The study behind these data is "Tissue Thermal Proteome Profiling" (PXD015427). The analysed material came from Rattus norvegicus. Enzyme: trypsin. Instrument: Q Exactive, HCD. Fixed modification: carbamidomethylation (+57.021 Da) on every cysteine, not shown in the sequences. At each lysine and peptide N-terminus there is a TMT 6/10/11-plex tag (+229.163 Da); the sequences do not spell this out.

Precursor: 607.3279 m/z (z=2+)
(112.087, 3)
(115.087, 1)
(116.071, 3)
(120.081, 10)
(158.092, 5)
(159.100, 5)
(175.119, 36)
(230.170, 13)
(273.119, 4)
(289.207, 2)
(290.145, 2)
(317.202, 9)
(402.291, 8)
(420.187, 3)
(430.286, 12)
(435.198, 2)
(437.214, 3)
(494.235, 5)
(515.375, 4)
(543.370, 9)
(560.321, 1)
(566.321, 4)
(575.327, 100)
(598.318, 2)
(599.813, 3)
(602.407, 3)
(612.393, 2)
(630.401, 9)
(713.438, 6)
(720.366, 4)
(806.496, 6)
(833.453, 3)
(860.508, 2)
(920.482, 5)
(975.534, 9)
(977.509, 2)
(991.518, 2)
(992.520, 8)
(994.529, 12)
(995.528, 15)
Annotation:
- imm R-NH3, 112.087
- imm F, 120.081
- y1-NH3, 158.092
- y1, 175.119
- whole tag, 230.170
- y2-NH3, 273.119
- a1, 289.207
- y2, 290.145
- b1, 317.202
- a2, 402.291
- y3-NH3, 420.187
- b2, 430.286
- y3, 437.214
- a3, 515.375
- b3, 543.370
- prec-CH4SO++, 575.327
- prec-H2O++, 598.318
- a4, 602.407
- b4-H2O, 612.393
- b4, 630.401
- b5-CH4SO, 713.438
- y6-CH4SO, 720.366
- y7-CH4SO, 833.453
- b6-CH4SO, 860.508
- b7-CH4SO, 975.534
Leading candidate: SIISM[+15.9949]FDR, 0.99
Mods: oxidation on M5
Calculated mass: 1212.6375 Da
Error: +3.0 ppm
Backbone bonds with an ion: 7 of 7
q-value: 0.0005
Neutral mass: 1212.641 Da